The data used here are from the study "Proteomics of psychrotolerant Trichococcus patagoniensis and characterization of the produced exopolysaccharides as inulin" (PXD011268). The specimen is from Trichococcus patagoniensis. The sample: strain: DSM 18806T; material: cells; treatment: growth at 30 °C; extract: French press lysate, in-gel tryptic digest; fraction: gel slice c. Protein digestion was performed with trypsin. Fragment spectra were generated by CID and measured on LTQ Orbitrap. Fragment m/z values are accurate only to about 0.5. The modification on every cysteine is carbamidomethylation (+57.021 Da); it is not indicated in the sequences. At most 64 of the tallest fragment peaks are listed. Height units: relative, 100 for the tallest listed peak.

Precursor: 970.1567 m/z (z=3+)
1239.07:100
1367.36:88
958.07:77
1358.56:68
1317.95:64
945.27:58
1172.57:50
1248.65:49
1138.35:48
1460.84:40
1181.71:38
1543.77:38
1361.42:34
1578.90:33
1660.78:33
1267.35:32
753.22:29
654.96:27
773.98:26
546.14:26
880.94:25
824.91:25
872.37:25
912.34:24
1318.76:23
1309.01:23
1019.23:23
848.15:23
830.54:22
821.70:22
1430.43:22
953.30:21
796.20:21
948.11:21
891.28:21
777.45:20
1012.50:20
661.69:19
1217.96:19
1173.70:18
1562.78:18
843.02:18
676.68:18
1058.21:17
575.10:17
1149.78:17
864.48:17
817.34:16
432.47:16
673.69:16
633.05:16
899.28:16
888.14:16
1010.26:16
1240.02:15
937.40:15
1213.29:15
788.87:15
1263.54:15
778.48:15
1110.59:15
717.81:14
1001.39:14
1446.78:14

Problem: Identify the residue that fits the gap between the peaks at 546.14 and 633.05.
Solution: Difference 86.91, in line with serine (S) (residue mass 87.03).

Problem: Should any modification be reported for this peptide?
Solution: No, there is none to report.

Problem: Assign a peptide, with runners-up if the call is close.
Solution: ATFDKWVLAGEESIITQEQESNGTVR - 99%

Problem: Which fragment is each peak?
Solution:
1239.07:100 b22^2
1367.36:88 b25^2
958.07:77 ?
1358.56:68 b25-H2O^2
1317.95:64 b24^2
945.27:58 b17^2
1172.57:50 ?
1248.65:49 y11
1138.35:48 b20^2
1460.84:40 ?
1181.71:38 b21^2
1543.77:38 ?
1361.42:34 y12
1578.90:33 ?
1660.78:33 b15
1267.35:32 b23^2
753.22:29 ?
654.96:27 ?
773.98:26 ?
546.14:26 y5
880.94:25 ?
824.91:25 ?
872.37:25 y8-H2O or b16-H2O^2
912.34:24 ?
1318.76:23 ?
1309.01:23 b24-H2O^2
1019.23:23 y9
848.15:23 b7
830.54:22 ?
821.70:22 ?
1430.43:22 ?
953.30:21 ?
796.20:21 ?
948.11:21 ?
891.28:21 ?
777.45:20 ?
1012.50:20 ?
661.69:19 ?
1217.96:19 ?
1173.70:18 ?
1562.78:18 ?
843.02:18 ?
676.68:18 ?
1058.21:17 ?
575.10:17 ?
1149.78:17 ?
864.48:17 ?
817.34:16 ?
432.47:16 ?
673.69:16 ?
633.05:16 y6
899.28:16 ?
888.14:16 ?
1010.26:16 b18^2
1240.02:15 ?
937.40:15 ?
1213.29:15 ?
788.87:15 ?
1263.54:15 ?
778.48:15 ?
1110.59:15 ?
717.81:14 b13^2
1001.39:14 ?
1446.78:14 ?